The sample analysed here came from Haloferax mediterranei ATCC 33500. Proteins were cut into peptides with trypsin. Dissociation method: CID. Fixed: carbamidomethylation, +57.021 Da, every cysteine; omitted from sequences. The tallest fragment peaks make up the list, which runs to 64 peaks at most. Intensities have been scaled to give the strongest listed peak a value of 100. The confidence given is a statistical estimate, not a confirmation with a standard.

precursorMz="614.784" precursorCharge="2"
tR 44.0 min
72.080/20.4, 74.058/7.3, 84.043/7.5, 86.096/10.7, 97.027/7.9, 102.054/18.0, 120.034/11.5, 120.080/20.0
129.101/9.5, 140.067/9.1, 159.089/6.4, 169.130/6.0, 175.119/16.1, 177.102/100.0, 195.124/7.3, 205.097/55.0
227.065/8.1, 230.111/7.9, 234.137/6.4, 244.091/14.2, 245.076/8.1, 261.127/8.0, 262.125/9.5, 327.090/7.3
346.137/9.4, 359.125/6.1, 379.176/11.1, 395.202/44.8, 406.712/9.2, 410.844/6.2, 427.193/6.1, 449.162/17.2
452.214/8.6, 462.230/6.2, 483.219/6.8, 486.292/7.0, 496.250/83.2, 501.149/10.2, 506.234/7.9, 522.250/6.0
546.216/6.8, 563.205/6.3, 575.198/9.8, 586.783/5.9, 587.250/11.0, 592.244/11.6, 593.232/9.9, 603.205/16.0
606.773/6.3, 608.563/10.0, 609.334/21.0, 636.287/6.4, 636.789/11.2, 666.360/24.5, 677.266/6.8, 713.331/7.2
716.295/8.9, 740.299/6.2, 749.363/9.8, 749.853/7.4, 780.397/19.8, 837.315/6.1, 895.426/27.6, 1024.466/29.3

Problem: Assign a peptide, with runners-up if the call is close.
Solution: {"GFEDNGITGYR": "secure"}

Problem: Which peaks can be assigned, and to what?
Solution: 177.102 is a2, 496.250 is y4, 205.097 is b2, 395.202 is y3, 1024.466 is y9, 895.426 is y8, 666.360 is y6, 609.334 is y5, 120.080 is Imm-F, 780.397 is y7, 102.054 is Imm-E, 449.162 is b4, 175.119 is y1, 603.205 is b6-NH3, 86.096 is Imm-L/I, 716.295 is b7-NH3, 227.065 is int ED-H2O, 245.076 is int ED, 84.043 is Imm-E-H2O, 563.205 is b5

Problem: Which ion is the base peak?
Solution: At m/z 177.102 the ion is a2, which denotes the first 2 residues (GF), charge 1+, minus CO.

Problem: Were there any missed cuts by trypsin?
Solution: Missed sites: 0.

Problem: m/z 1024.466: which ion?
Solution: The ion y9 accounts for m/z 1024.466: the last 9 residues (EDNGITGYR), charge 1+.

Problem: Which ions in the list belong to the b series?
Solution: b2, b4 and b5.